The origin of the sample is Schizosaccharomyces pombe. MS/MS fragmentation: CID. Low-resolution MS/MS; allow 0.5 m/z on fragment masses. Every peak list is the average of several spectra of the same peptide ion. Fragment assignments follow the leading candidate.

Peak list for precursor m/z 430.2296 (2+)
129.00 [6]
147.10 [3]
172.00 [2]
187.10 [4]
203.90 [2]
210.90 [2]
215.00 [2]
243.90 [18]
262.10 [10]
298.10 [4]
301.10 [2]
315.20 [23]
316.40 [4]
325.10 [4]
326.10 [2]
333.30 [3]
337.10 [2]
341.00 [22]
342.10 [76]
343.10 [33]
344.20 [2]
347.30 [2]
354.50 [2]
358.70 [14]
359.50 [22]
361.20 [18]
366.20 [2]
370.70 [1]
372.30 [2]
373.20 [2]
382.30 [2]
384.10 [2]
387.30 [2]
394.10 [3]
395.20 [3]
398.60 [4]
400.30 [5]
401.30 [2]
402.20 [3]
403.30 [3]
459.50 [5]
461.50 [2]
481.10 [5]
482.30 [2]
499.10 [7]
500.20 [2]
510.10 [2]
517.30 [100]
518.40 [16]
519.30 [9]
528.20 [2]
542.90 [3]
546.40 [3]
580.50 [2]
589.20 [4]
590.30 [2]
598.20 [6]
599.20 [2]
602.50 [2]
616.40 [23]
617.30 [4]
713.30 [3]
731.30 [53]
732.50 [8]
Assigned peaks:
517.30	y5
731.30	y7
616.40	y6
315.20	a4
361.20	y3
243.90	b3
518.40	y5 iso1
262.10	y2
481.10	b6-H2O
400.30	b5
617.30	y6 iso1
325.10	b4-H2O
147.10	y1
482.30	b6-H2O iso1
Candidate: GADVGVVDK [99%]
Formula: C36H62N10O14 | Protein match: Serine--tRNA ligase, cytoplasmic (SPAC29A4.15, O14018) | Residues: 26-34 | Order not shown by the fragments: G1-A2